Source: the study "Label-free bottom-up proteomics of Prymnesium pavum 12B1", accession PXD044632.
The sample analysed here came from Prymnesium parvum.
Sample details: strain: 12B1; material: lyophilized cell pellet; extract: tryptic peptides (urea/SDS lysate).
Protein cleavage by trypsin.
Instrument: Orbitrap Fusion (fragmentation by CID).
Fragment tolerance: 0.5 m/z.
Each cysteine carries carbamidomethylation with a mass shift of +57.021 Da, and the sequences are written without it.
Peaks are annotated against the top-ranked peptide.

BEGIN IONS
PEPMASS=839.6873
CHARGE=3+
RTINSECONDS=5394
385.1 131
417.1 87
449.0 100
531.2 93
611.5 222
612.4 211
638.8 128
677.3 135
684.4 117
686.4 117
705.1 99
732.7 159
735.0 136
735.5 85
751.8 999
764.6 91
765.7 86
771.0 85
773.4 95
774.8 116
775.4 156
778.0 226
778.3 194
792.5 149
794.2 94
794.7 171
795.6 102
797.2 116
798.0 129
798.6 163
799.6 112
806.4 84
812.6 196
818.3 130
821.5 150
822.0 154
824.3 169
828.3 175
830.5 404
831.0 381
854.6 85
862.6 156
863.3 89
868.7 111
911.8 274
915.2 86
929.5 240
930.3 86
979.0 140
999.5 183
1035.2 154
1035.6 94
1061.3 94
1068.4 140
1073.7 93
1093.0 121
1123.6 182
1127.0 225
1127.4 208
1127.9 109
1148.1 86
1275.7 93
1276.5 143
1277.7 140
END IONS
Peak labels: 999.5 is y8, 830.5 is y14^2, 1127.0 is y19^2, 751.8 is y19^3, 929.5 is b8, 677.3 is b6-H2O
Shortlist:
1) YTGPEM(ox)YAPSM(ox)EEMNELIHDK (fair, 75%)
2) YTGPEM(ox)YAPSMEEM(ox)NELIHDK (speculative, 15%)
The site of the modification is ambiguous.
Observed mass: 2516.040 Da